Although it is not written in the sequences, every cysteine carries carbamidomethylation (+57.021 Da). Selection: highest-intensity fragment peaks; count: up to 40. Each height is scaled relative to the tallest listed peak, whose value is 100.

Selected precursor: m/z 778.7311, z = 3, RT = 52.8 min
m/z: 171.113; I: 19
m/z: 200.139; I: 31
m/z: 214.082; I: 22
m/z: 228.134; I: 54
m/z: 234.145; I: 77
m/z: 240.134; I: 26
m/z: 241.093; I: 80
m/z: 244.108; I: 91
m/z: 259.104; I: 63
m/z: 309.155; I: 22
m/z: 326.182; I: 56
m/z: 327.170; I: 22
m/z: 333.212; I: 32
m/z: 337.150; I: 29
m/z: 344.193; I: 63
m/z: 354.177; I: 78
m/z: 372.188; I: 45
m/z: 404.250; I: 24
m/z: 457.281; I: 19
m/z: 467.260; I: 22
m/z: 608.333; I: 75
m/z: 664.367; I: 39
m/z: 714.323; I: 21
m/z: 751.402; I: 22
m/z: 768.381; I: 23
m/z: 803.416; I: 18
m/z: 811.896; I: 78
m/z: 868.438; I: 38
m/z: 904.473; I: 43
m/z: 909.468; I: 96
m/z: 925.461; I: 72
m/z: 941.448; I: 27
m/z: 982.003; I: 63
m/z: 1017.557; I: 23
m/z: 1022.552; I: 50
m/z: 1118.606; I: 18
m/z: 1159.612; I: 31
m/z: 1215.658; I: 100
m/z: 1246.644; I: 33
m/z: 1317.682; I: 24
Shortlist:
* GGGSIINISSMASHLGTSPYAVSK (very strong)
Molecular formula: C100H164N28O34S
Share of listed intensity explained: 65%
Bond coverage: 16 of 23
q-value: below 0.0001
Measured neutral mass: 2333.171 Da
Residues the ladder does not order: G1-S4, S10-M11, G16-T17, P19-Y20, S23-K24
Annotated peaks:
ion	m/z
internal-LG	171.113
internal-IN-CO	200.139
internal-IN	228.134
y2	234.145
b4-H2O	241.093
b4	259.104
y3	333.212
a5	344.193
b5-H2O	354.177
b5	372.188
y4	404.250
b6-H2O	467.260
y6	664.367
y7	751.402
y15 2+	768.381
y16 2+	811.896
y17 2+	868.438
y9	909.468
y18 2+	925.461
y19 2+	982.003
y10	1022.552
y11	1159.612
y12	1246.644
y13	1317.682
Another precursor seems to contribute: WGVPTITNDGVSIAK/2 at m/z 779.42, with b2 244.108, y9 904.473, y10 1017.557, y11 1118.606, y12 1215.658

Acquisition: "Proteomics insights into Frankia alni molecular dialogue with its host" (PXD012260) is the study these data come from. This sample is of Frankia alni ACN14a origin. Sample conditions: strain: ACN14a. The protease used was trypsin. Spectrometer: Q Exactive.